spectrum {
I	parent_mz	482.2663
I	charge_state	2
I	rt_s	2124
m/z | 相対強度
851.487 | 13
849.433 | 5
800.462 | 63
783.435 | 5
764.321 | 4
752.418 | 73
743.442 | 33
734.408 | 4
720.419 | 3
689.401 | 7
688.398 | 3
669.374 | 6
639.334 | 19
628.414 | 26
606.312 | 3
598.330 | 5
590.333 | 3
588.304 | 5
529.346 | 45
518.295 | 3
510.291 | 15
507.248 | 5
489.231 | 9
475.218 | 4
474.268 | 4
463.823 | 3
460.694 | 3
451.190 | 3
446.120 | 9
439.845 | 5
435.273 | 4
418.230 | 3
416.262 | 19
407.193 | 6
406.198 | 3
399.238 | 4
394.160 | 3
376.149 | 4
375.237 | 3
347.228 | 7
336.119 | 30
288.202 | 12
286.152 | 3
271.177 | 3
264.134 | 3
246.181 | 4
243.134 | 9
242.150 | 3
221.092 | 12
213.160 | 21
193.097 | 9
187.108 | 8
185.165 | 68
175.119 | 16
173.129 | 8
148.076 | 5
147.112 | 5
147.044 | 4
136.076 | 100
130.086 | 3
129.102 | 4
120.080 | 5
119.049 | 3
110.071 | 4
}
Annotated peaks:
m/z 175.12: y1 +R
m/z 288.20: y2 +I
m/z 416.26: y3 +Q
m/z 529.35: y4 +L
m/z 628.41: y5 +V
m/z 743.44: y6 +D
m/z 800.46: y7 +G
m/z 221.09: b2 +YG
m/z 336.12: b3 +D
m/z 271.18: y2-NH3
m/z 399.24: y3-NH3
m/z 783.44: y7-NH3
m/z 193.10: a2
m/z 185.17: VL-CO internal
m/z 213.16: VL internal
m/z 242.15: LQ internal
m/z 136.08: immonium Y
Call: YGDVLQIR (almost certain, 99%)
PTMs: none | Monoisotopic mass: 962.5185 Da | Share of listed intensity explained: 60% | Bonds covered: 7 of 7 | Neutral mass: 962.518 Da

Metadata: Recorded for this sample: run type: standard. Spectra were acquired by HCD fragmentation. No biological sample was used; the peptides were synthesised.